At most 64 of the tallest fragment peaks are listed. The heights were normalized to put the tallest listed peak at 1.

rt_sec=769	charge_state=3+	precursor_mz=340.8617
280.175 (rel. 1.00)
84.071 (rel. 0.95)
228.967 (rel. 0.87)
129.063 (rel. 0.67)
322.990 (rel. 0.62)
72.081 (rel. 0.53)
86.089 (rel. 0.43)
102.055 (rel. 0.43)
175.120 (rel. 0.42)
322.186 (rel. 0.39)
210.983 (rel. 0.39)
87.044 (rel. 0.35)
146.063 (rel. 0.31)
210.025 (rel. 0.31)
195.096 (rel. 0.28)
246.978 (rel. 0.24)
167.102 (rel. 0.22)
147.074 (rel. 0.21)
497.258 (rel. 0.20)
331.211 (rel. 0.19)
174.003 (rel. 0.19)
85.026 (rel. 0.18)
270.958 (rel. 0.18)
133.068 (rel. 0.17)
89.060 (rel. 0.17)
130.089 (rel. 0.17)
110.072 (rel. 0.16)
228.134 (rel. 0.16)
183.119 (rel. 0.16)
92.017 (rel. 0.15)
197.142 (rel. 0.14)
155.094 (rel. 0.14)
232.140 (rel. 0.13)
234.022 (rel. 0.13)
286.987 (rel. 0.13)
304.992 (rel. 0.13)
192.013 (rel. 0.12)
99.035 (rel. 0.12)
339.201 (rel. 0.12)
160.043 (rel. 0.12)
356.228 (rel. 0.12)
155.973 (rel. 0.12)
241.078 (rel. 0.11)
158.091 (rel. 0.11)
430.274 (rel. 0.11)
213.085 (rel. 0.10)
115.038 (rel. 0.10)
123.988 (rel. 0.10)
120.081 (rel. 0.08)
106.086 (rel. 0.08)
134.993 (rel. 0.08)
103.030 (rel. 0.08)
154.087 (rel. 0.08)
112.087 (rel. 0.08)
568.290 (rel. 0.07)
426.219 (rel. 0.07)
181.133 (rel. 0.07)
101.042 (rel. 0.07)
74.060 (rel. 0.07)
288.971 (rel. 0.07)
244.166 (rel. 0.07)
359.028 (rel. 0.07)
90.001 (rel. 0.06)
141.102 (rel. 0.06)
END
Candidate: KLNPAANHR
Reliability: probable
PTMs: none; Precursor error: +0.8 ppm; Bonds covered: 5 of 8; Organism: Mus musculus; Neutral mass: 1019.563 Da; Order not shown by the fragments: K1-N3, N7-H8
Matched peaks:
y_1 175.120
y_4 497.258
imm(H) 110.072
b_3-17 339.201
b_3 356.228
y_1-17 158.091
imm(R-17) 112.087
y_5 568.290
y_3 426.219

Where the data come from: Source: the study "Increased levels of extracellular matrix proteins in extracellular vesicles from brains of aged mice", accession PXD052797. Biological source: Mus musculus. Sample conditions: strain: C57BL/6J; material: brain extracellular vesicles. Digestion of the proteins employed trypsin. The instrument in this experiment was Q Exactive HF.